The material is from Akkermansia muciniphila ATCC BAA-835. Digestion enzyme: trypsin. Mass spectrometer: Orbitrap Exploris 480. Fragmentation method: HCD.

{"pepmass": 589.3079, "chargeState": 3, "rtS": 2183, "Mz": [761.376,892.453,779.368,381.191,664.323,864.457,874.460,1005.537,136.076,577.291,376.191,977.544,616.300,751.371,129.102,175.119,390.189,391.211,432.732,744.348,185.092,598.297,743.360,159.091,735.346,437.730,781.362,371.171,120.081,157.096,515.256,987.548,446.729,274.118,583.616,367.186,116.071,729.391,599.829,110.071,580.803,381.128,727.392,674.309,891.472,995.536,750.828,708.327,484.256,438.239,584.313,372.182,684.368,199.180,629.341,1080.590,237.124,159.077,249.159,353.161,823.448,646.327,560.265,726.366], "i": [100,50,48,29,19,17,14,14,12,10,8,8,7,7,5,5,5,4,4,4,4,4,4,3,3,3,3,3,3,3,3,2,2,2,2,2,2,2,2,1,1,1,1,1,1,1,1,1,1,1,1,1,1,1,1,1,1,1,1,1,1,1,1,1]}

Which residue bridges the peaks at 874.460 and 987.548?
They sit 113.088 apart, and that matches leucine or isoleucine (L/I) (residue mass 113.084).

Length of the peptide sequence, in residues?
Its length is 15 residues.

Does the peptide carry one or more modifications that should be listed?
No, none to report.

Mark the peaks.
175.119 -> y1, 391.211 -> y3, 577.291 -> y4, 664.323 -> y5, 761.376 -> y6, 381.191 -> y6++, 874.460 -> y7, 437.730 -> y7++, 987.548 -> y8, 515.256 -> b5, 616.300 -> b6, 779.368 -> b7, 390.189 -> b7++, 892.453 -> b8, 446.729 -> b8++, 1005.537 -> b9, 560.265 -> y4-NH3, 743.360 -> y6-H2O, 744.348 -> y6-NH3, 372.182 -> y6-H2O++, 598.297 -> b6-H2O, 751.371 -> a7, 864.457 -> a8, 977.544 -> a9, 157.096 -> internal PS-CO, 185.092 -> internal PS, 274.118 -> internal SW, 353.161 -> internal PSW-H2O, 371.171 -> internal PSW, 484.256 -> internal LPSW, 136.076 -> Imm-Y, 159.091 -> Imm-W

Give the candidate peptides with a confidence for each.
AGRTETYILPSWICR
ID confidence: very strong, 99%

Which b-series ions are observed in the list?
b5, b6, b7, b8 and b9.

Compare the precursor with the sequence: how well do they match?
The m/z calculates to 589.3067, so the error is +2.1 ppm.

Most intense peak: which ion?
The ion y6 accounts for m/z 761.376: the last 6 residues (PSWICR), charge 1+.

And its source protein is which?
PDZ/DHR/GLGF domain protein (Amuc_0175, B2ULX5), residues 319 to 333.